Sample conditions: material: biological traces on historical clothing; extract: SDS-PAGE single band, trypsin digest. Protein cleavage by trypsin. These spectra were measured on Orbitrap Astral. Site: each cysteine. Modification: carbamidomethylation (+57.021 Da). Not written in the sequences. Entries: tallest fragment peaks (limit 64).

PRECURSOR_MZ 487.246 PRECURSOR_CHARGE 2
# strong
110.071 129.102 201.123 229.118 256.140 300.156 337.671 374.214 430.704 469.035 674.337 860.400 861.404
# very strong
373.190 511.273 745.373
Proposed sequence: IDAYHQAR - firm
Modifications: none
Formula: C42H64N14O13
Bonds covered: 5 of 7
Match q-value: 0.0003
Stretches of unproven order: Q6-R8
Labelled peaks: 373.190 y6(2+), 745.373 y6, 511.273 y4, 229.118 b2, 374.214 y3, 430.704 y7(2+), 861.404 y7 13C, 860.400 y7, 256.140 y4(2+), 110.071 immonium H, 300.156 b3, 337.671 y5(2+), 674.337 y5, 201.123 a2